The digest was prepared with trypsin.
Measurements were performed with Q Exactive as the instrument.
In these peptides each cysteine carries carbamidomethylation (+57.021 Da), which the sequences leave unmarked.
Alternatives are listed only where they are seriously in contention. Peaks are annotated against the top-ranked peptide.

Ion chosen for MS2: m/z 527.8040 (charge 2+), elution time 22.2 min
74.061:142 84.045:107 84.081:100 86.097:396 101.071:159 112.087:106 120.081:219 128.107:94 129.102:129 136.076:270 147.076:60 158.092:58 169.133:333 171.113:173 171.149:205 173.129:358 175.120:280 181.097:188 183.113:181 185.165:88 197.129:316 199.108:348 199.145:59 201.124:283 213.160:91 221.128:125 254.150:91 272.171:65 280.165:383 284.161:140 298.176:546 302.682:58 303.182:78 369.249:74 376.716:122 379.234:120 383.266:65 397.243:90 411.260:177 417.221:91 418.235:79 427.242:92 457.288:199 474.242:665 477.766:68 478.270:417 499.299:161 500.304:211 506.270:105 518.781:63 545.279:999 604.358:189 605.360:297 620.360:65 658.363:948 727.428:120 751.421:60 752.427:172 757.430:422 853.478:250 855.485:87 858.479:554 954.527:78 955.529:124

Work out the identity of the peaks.
74.061 [T immonium] | 86.097 [L/I immonium] | 112.087 [R-NH3 immonium] | 158.092 [y(1)-NH3] | 169.133 [a(2)] | 171.113 [internal PT-CO] | 173.129 [internal TV-CO] | 175.120 [y(1)] | 181.097 [internal PT-H2O] | 183.113 [internal TV-H2O] | 185.165 [internal VL-CO] | 197.129 [b(2)] | 199.108 [internal PT] | 201.124 [internal TV] | 213.160 [internal VL] | 280.165 [b(3)-H2O] | 298.176 [b(3)] | 369.249 [a(4)] | 379.234 [b(4)-H2O] | 397.243 [b(4)] | 411.260 [internal PTVL] | 417.221 [y(5)] | 474.242 [y(6)] | 478.270 [y(11)^2+] | 545.279 [y(7)] | 658.363 [y(8)] | 757.430 [y(9)] | 858.479 [y(10)] | 955.529 [y(11)]

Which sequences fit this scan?
VPTVLAGGAGGR
Match probability: 99%

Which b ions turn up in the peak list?
b2, b3 and b4.